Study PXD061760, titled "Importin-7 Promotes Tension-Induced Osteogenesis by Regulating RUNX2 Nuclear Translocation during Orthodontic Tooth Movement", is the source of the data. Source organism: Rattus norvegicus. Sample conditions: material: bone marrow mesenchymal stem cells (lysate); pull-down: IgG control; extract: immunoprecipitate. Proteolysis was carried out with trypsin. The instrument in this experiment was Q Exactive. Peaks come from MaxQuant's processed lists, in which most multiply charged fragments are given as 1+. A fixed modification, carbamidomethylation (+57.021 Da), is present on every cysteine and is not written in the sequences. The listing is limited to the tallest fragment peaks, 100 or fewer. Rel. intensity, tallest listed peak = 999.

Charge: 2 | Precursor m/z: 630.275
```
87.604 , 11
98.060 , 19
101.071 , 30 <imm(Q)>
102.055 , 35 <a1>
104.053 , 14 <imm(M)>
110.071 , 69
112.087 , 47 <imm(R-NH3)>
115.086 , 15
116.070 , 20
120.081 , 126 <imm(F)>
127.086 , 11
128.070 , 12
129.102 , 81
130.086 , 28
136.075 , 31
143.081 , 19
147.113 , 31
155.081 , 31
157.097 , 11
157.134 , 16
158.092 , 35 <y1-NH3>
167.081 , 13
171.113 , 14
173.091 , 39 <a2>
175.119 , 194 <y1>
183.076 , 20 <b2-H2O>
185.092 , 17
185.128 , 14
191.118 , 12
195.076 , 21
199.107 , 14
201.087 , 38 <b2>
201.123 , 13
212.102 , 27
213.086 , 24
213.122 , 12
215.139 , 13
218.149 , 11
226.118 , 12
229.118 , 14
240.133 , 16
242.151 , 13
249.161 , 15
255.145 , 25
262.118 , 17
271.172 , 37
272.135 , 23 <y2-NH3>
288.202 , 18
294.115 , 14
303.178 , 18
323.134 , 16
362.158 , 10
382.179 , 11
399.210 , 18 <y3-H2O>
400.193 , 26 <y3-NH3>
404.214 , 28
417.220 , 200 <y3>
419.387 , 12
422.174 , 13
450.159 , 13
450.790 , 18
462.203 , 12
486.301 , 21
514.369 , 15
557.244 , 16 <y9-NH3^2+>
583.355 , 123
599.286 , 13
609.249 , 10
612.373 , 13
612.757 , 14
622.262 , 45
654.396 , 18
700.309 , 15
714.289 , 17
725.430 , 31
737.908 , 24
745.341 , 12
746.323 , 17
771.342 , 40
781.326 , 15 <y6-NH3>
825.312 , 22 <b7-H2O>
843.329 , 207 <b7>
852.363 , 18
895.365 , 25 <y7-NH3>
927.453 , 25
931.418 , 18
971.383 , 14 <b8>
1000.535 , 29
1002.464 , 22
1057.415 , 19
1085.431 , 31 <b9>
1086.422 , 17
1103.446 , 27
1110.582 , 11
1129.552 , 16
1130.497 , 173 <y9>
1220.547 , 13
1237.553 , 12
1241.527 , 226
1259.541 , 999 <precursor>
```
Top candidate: EAFNMIDQNR plus a sodium ion in place of a proton (+21.982 Da), site not determined
Confidence in the match: high
Measured neutral mass: 1258.535 Da